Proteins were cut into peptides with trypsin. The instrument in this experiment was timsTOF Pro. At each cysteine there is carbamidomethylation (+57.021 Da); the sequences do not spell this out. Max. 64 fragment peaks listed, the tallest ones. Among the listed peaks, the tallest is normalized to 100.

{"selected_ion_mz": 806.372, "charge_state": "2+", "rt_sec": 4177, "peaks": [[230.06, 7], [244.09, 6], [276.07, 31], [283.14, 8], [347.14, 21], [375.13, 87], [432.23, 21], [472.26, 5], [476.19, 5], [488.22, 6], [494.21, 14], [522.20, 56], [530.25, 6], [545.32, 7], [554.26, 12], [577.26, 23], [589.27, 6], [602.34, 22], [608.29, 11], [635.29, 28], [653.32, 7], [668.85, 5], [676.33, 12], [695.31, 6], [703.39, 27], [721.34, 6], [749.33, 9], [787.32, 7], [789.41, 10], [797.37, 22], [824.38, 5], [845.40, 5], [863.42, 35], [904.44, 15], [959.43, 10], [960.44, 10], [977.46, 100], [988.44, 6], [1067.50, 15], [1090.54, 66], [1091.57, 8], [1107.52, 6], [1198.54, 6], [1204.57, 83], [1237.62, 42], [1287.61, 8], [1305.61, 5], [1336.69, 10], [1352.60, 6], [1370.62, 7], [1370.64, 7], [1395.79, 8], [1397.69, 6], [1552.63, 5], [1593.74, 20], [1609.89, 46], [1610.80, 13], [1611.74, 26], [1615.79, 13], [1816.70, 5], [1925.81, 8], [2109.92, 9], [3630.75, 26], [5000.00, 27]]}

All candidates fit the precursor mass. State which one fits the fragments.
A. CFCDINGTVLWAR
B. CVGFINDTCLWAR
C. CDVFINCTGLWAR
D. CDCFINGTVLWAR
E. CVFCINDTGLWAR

C, which is CDVFINCTGLWAR. In terms of matched b and y ions, the counts are 2 for A, 2 for B, 15 for C, 5 for D and 4 for E.

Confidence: 0.99
Peak annotations: 432.23 y3; 545.32 y4; 602.34 y5; 703.39 y6; 863.42 y7; 977.46 y8; 1090.54 y9; 1237.62 y10; 1336.69 y11; 668.85 y11 2+; 276.07 b2; 375.13 b3; 522.20 b4; 635.29 b5; 749.33 b6; 960.44 y8-NH3; 347.14 a3; 494.21 a4; 721.34 a6; 797.37 p-H2O 2+; 1611.74 p